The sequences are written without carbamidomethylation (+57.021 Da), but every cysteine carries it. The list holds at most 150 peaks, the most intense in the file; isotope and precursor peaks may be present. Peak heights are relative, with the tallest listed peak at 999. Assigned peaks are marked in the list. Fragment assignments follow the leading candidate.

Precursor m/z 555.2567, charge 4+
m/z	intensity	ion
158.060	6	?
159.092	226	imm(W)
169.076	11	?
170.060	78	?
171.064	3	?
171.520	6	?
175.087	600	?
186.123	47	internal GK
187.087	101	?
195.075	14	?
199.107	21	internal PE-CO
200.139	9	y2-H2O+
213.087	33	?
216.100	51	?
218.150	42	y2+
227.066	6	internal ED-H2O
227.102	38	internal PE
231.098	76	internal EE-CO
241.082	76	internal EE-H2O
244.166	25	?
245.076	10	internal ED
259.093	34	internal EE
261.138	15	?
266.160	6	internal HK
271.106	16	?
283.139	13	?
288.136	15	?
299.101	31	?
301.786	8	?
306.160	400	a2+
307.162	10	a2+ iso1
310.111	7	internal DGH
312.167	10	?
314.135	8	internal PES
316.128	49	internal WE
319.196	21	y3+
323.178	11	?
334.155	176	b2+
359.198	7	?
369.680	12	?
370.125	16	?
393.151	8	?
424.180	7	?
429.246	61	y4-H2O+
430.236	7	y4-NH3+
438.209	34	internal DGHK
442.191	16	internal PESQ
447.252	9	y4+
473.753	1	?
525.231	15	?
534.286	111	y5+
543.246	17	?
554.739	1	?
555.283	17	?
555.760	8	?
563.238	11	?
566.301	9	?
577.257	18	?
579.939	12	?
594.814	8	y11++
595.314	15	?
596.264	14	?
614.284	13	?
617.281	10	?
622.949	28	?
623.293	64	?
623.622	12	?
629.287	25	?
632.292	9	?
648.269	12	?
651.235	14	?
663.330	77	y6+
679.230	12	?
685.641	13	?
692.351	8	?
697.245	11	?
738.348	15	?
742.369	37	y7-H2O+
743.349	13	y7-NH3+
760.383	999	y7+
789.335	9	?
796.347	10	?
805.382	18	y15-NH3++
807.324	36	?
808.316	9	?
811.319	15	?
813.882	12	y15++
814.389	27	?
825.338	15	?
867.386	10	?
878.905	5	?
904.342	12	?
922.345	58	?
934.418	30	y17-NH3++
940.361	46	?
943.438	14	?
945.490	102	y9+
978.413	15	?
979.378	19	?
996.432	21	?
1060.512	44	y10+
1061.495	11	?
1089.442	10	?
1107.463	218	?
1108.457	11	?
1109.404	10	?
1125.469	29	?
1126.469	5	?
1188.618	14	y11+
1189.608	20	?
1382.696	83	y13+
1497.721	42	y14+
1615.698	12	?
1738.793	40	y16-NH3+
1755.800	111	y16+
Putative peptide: FWEEEDGHKDGKPESQTAK
Match confidence: secure, 99%
Modified residues: none; Elemental formula: C96H140N26O35; Monoisotopic mass: 2216.9974 Da; Mass error: +0.1 ppm; Intensity explained: 60%; Backbone bonds with an ion: 14 of 18; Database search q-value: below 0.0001; Protein: RTA1 domain protein (SMACR_03520, A0A8S9A5E0); Protein positions: 320-338; Protein's organism: Sordaria macrospora; Precursor neutral mass: 2216.998 Da

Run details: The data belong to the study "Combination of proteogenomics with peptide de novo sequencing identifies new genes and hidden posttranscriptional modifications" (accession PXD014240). Source species: Sordaria macrospora. Experimental condition: strain: R19027 (wild type); genotype: wild type; genome: PRJNA391581; material: mycelium; time: 7 days; medium: BMM liquid medium; method: trypsin digestion, pH 8. Digestion protease: trypsin.